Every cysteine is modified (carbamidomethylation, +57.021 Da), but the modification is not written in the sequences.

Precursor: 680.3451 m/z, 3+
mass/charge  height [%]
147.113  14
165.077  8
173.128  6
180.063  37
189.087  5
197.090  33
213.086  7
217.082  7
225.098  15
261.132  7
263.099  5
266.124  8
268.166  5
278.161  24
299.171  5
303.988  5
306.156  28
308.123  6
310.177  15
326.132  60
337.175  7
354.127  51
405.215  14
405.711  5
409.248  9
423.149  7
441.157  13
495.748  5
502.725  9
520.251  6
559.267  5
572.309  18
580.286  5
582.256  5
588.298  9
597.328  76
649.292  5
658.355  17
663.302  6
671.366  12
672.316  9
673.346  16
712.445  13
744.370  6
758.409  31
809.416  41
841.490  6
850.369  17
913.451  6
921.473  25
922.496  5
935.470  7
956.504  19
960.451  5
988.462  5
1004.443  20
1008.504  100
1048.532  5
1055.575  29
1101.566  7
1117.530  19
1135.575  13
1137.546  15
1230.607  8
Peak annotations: int. PGL = 268.166; y5++ = 299.171; y7++ = 405.215; b9++ = 502.725; b10++ = 559.267; y7 = 809.416; b7 = 850.369; y8 = 922.496; b9 = 1004.443; b10 = 1117.530; b11 = 1230.607
Putative IDs: {"TRYEDANPGLLPDPEVPR": 0.90}
Elemental formula: C89H139N25O30
Precursor mass error: +0.7 ppm
Matched intensity: 15%
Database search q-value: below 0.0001
Protein's organism: Bos taurus
Order taken from the database: T1-N7, P8-G9, P12-D13, P14-R18

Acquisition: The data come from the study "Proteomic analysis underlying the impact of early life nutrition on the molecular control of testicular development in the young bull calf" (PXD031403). Organism(s): Bos taurus. Sample details: material: testes parenchyma. The peptides result from digestion with trypsin. Instrument used: Q Exactive. Fragmentation used: HCD.